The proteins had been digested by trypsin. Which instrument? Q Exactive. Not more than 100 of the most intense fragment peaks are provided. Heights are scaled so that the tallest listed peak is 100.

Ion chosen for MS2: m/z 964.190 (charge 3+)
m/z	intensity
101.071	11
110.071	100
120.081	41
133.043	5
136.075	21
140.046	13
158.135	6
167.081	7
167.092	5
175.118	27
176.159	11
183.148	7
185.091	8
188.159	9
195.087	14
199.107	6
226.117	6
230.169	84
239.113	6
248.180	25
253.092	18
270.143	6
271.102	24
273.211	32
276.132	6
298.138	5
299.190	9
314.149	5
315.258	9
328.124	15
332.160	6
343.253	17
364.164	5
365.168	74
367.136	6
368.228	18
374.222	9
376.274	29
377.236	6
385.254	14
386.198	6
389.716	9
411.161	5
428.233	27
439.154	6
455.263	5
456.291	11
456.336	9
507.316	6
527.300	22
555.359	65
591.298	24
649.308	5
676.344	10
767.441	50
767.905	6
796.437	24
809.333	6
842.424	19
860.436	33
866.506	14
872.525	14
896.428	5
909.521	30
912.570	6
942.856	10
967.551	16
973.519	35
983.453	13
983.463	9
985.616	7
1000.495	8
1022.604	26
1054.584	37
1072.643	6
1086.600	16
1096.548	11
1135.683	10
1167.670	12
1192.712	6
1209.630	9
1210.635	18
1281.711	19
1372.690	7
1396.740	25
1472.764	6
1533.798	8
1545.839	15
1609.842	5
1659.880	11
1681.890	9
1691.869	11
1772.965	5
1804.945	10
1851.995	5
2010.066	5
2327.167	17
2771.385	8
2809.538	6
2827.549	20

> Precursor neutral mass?
2889.548 Da, where the mass equals 3 times (m/z − 1.00728).

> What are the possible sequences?
(tmt)-M(ox)DVPTALILGTHDNLSTVPDVAPIR - 0.99

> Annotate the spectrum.
175.118 [y1] | 385.254 [y3] | 456.291 [y4] | 555.359 [y5] | 767.441 [y7] | 866.506 [y8] | 967.551 [y9] | 1054.584 [y10] | 1167.670 [y11] | 1281.711 [y12] | 1396.740 [y13] | 1533.798 [y14] | 1691.869 [y16] | 1804.945 [y17] | 591.298 [b3] | 860.436 [b6] | 973.519 [b7] | 1086.600 [b8] | 1609.842 [b13] | 368.228 [y3-NH3] | 428.233 [b2-CH4SO] | 527.300 [b3-CH4SO] | 796.437 [b6-CH4SO] | 842.424 [b6-H2O] | 909.521 [b7-CH4SO] | 1022.604 [b8-CH4SO] | 1135.683 [b9-CH4SO] | 1192.712 [b10-CH4SO] | 1545.839 [b13-CH4SO] | 1659.880 [b14-CH4SO] | 1772.965 [b15-CH4SO] | 1209.630 [b21-NH3++] | 942.856 [parent-CH4SO+++] | 270.143 [PTA internal] | 367.136 [HDN internal] | 411.161 [GTHD internal] | 110.071 [immonium H] | 230.169 [intact tag]

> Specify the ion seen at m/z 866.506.
The signal at m/z 866.506 is annotated y8: the last 8 residues (VPDVAPIR), charge 1+.

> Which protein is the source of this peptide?
Lipase (NEMVEDRAFT_v1g188332, A7SCY7), residues 336 to 360.